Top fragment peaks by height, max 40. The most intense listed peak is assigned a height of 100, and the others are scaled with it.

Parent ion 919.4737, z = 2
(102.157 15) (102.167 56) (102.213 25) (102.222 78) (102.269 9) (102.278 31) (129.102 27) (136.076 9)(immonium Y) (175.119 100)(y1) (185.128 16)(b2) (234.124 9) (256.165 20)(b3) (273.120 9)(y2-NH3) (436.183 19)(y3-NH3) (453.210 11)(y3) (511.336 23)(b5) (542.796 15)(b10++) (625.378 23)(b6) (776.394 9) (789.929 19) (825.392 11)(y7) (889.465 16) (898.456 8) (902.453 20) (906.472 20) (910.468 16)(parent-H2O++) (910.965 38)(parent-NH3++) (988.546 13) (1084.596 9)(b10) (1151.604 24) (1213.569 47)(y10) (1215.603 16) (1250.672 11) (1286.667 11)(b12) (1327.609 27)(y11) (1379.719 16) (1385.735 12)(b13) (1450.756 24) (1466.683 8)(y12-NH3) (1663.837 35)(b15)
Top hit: ALAVRNPYQAMAVYDR - high
Elemental formula: C81H128N24O23S
Matched intensity: 51%
Source protein: Uncharacterized protein (Amuc_1473, B2UL22)
Residues: 168-183
Neutral mass: 1836.933 Da

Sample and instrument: In terms of species, the sample is from Akkermansia muciniphila ATCC BAA-835. Sample details: strain: MucT (ATCC BAA-835); material: cells; medium: basal medium; treatment: vehicle control; time: 21 h. enzyme=trypsin. The instrument in this experiment was Orbitrap Exploris 480; ions were fragmented by HCD.